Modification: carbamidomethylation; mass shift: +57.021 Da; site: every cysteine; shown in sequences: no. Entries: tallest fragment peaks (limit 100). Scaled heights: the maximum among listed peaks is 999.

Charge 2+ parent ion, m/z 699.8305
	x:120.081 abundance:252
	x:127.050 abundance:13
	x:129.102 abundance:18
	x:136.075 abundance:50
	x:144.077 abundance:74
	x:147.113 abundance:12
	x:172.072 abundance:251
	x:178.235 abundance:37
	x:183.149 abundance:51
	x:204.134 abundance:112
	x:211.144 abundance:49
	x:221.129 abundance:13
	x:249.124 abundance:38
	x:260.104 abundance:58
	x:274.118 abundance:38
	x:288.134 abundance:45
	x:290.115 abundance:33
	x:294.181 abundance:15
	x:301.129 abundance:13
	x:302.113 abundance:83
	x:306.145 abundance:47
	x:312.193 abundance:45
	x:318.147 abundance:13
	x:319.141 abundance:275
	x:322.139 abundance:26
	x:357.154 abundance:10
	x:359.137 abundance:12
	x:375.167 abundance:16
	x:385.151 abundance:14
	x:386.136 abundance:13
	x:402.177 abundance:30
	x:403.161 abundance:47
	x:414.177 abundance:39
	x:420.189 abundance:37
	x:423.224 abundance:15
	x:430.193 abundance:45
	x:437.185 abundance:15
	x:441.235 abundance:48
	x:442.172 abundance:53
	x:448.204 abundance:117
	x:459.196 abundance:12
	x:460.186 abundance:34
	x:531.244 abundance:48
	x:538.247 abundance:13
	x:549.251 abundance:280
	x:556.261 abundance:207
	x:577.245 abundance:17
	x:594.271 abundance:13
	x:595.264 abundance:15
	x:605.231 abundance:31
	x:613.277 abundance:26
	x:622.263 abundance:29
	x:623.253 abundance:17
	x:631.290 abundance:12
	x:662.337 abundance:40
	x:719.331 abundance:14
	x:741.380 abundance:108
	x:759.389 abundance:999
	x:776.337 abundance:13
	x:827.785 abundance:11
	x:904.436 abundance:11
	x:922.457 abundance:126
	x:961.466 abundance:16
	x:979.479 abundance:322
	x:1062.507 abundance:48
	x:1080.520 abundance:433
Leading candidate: NGFTGYPITEN[Deamidated]GK
Assignment confidence: 98%
Monoisotopic mass: 1397.6463 Da; Matched intensity: 80%; Backbone bonds with an ion: 10 of 12; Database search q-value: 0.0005; Residues the ladder does not order: N1-G2, E10-N11
Annotated peaks: y1 (147.11), y2 (204.13), y4 (448.20), y5 (549.25), y6 (662.34), y7 (759.39), y8 (922.46), y9 (979.48), b2 (172.07), b3 (319.14), b4 (420.19), y1-H2O (129.10), y4-H2O (430.19), y5-H2O (531.24), y7-H2O (741.38), y8-H2O (904.44), y9-H2O (961.47), b3-H2O (301.13), b3-NH3 (302.11), b4-H2O (402.18), b4-NH3 (403.16), b5-H2O (459.20), b5-NH3 (460.19), b6-H2O (622.26), b6-NH3 (623.25), a2 (144.08), int(PI-CO) (183.15), int(PI) (211.14), int(FT-CO) (221.13), int(FT) (249.12), int(GFT-H2O) (288.13), int(PIT-H2O) (294.18), int(GFT) (306.15), int(PIT) (312.19), int(GYP) (318.15), int(TGY) (322.14), int(PITE) (441.24), int(PITEN[Deamidated]) (556.26), imm. F (120.08), imm. Y (136.08)

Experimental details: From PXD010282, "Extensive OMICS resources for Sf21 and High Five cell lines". Species in the dataset: Spodoptera frugiperda and Trichoplusia ni. Protein cleavage by trypsin. Note that fragments of known charge are reported as if singly charged.